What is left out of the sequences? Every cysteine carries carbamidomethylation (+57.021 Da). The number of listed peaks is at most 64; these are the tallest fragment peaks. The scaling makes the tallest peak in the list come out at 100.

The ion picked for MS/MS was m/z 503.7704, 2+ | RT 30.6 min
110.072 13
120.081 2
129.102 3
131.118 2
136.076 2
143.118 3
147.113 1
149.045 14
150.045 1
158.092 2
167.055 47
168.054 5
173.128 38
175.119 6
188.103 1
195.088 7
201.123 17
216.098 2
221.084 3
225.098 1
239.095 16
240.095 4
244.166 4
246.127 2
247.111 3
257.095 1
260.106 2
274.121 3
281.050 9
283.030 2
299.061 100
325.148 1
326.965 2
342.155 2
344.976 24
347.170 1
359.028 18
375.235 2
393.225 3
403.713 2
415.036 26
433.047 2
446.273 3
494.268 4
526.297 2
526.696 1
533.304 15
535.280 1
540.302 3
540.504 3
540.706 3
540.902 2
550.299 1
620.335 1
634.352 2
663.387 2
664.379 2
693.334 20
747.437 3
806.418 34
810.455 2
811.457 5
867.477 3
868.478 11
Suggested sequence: TVLCSATVR (prob. 99%)
Mods: only the fixed ones | Formula: C41H75N13O14S | Monoisotopic mass: 1005.5277 Da | Precursor error: -1.5 ppm | Intensity explained: 27% | Bonds covered: 6 of 8 | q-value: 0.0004 | Protein match: ATP-dependent RNA helicase (A0A0F7STW5) | Residues the ladder does not order: T1-V2, T7-V8
Matched peaks: a2 at 173.128 | y7 at 806.418 | y6 at 693.334 | b2 at 201.123 | y5 at 533.304 | y1 at 175.119 | y4 at 446.273 | y7++ at 403.713 | y3 at 375.235 | y1-NH3 at 158.092 | y6++ at 347.170

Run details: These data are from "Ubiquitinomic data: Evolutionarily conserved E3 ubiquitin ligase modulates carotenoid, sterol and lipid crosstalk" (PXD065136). Sample species: Phaffia rhodozyma. The sample: strain: CBS 6938; material: cells; time: 12 h culture; extract: K-ε-GG ubiquitin remnant peptide enrichment. The digestion used trypsin. Tandem mass spectra were obtained on Q Exactive HF-X by means of HCD fragmentation.